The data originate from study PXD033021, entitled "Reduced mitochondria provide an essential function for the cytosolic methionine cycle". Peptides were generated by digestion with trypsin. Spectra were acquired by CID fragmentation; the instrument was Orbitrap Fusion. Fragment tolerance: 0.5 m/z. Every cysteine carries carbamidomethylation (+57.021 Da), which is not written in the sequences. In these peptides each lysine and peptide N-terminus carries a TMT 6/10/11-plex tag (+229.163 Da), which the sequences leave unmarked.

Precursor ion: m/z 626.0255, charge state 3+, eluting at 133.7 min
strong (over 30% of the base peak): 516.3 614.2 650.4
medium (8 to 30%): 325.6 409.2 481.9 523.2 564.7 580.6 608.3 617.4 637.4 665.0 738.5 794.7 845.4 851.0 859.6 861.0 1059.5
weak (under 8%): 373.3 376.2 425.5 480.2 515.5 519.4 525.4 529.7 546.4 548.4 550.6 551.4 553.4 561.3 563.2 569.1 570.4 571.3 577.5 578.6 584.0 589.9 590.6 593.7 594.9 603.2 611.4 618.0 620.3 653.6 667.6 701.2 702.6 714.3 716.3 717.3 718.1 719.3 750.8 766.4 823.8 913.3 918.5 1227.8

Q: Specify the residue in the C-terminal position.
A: The residue is arginine (R).

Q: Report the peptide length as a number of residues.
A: The peptide has 12 residues.

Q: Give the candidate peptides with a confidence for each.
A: DKDVDELMALLR [0.99]

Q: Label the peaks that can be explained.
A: 409.2 b3²⁺; 516.3 b5²⁺; 580.6 b6²⁺; 603.2 y5; 637.4 b7²⁺; 702.6 b2; 738.5 b9²⁺; 766.4 y11²⁺; 794.7 b10²⁺; 845.4 y7; 1059.5 y9

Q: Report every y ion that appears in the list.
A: y5, y7, y9 and y11.

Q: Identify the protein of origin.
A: WASH complex subunit 4 (PAPYR_618, A0ABQ8UUT7), residues 586 to 597.

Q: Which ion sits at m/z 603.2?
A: m/z 603.2 is due to y5, that is, the last 5 residues (MALLR), charge 1+.

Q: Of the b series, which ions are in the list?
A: b2, b3, b5, b6, b7, b9 and b10.